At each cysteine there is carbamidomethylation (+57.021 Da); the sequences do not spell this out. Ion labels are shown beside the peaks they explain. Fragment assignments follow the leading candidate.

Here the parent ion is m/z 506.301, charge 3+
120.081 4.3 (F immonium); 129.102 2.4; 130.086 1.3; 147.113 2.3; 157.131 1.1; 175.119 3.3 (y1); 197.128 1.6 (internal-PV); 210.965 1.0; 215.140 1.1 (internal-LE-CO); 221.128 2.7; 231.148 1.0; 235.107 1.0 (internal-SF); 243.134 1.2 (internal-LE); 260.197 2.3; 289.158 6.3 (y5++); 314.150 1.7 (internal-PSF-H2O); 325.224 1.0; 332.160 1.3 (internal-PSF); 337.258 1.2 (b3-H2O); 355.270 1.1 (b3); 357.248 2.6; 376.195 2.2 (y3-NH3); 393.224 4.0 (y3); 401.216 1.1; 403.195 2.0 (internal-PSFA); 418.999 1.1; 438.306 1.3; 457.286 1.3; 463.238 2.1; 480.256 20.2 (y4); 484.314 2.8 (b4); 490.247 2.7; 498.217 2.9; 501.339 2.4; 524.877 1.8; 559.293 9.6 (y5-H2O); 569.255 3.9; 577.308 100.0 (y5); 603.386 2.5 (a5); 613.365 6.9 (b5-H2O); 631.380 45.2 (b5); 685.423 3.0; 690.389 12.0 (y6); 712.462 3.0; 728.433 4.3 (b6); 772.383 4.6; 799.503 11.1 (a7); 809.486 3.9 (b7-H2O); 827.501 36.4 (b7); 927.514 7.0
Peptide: KLLEFPVIPSFAR, probability 99%
Explained intensity: 84%; Bond coverage: 9 of 12; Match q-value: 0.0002; Neutral mass: 1515.881 Da

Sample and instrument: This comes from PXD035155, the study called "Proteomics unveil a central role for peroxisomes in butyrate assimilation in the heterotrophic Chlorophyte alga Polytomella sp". The sample was obtained from Polytomella sp. SAG 198.80. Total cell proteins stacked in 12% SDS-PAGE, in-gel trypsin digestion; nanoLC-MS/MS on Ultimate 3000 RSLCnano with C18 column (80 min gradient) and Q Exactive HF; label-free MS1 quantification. Experimental condition: strain: SAG 198.80; material: cells; medium: HAP medium with acetate (1 gC/L); time: exponential growth phase. Proteolysis: trypsin. Instrument | Q Exactive HF.